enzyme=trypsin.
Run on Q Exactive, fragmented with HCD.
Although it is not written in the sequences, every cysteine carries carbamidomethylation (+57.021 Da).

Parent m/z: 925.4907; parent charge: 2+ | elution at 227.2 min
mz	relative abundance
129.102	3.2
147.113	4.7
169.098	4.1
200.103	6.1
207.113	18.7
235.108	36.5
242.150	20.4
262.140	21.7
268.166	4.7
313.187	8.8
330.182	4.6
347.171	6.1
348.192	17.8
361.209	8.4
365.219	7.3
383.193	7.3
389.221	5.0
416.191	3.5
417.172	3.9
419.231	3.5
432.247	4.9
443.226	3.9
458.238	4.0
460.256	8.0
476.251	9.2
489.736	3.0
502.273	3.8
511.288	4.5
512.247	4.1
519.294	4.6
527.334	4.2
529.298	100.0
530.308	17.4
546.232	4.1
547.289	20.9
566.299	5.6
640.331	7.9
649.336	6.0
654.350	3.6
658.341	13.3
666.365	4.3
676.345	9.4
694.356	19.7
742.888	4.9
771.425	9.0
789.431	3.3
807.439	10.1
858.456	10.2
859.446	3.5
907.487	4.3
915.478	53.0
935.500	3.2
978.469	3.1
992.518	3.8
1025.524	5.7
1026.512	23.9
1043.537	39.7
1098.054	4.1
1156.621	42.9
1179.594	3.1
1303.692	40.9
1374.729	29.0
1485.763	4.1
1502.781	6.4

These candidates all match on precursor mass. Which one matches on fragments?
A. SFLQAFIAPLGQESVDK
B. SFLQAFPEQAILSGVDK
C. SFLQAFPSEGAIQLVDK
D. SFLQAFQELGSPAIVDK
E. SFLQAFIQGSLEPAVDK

Best fit: E

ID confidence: confident, 99%
Marked peaks:
* 129.102 = y1-H2O
* 147.113 = y1
* 169.098 = int PA
* 200.103 = int QA
* 207.113 = a2
* 235.108 = b2
* 242.150 = int LQ
* 262.140 = y2
* 268.166 = int PAV
* 313.187 = int LQA
* 330.182 = b3-H2O
* 347.171 = int QAF
* 348.192 = b3
* 361.209 = y3
* 383.193 = int PAVD
* 389.221 = int FLQ
* 432.247 = y4
* 458.238 = y9^2+
* 460.256 = int FLQA
* 476.251 = b4
* 511.288 = y5-H2O
* 519.294 = a5
* 529.298 = y5
* 547.289 = b5
* 640.331 = y6-H2O
* 658.341 = y6
* 666.365 = a6
* 676.345 = b6-H2O
* 694.356 = b6
* 742.888 = y14-H2O^2+
* 771.425 = y7
* 789.431 = b7-H2O
* 807.439 = b7
* 858.456 = y8
* 915.478 = y9
* 935.500 = b8
* 992.518 = b9
* 1025.524 = y10-H2O
* 1026.512 = y10-NH3
* 1043.537 = y10
* 1156.621 = y11
* 1303.692 = y12
* 1374.729 = y13
* 1485.763 = y14-NH3
* 1502.781 = y14